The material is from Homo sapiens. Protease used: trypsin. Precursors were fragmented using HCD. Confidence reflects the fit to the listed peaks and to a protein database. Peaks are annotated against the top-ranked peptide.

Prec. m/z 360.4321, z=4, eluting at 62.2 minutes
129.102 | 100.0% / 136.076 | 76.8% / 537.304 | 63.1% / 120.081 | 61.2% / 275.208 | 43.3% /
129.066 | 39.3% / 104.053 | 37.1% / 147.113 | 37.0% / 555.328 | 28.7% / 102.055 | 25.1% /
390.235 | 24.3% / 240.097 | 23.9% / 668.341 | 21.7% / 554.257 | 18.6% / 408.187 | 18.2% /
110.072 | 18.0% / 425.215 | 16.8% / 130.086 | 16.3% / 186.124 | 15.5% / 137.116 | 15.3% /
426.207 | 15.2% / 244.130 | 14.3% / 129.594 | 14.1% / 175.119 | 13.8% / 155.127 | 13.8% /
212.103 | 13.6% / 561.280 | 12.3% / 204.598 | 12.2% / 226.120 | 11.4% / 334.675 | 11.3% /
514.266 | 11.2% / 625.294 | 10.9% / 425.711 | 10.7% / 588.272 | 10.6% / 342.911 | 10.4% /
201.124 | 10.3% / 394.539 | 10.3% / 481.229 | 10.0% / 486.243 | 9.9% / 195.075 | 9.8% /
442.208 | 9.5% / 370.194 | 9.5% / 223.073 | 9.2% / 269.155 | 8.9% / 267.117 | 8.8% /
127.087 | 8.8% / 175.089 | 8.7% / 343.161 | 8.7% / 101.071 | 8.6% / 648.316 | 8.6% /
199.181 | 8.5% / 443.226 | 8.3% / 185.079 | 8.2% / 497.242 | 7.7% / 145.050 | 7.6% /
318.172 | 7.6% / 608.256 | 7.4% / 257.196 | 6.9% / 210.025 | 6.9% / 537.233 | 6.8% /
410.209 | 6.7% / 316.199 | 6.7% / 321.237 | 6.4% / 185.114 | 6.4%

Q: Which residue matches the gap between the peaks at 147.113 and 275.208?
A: The residue matching the gap of 128.095 is lysine (K), residue mass 128.095.

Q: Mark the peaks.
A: y1-H2O (129.102), y4 (537.304), immonium F (120.081), y2 (275.208), immonium M (104.053), y1 (147.113), a1 (102.055), y3 (390.235), b2-H2O (240.097), y5 (668.341), b5-H2O (554.257), b4-H2O (425.215), y1-NH3 (130.086), int. GK (186.124), int. DK (244.130), y2-NH3²⁺ (129.594), y5²⁺ (334.675), y7-NH3²⁺ (425.711), y10³⁺ (394.539), y6²⁺ (370.194), y4²⁺ (269.155), immonium Q (101.071), b4 (443.226), y2-H2O (257.196)

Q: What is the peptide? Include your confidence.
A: EQGKEQAMFDKK, 99%

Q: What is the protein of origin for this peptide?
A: Synemin (SYNM, O15061), residues 1518 to 1529.

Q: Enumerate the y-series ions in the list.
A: y1, y2, y3, y4, y5, y6 and y10.

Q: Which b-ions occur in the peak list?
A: b4.

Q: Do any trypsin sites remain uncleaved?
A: Yes; the enzyme missed 2, after K4 and K11.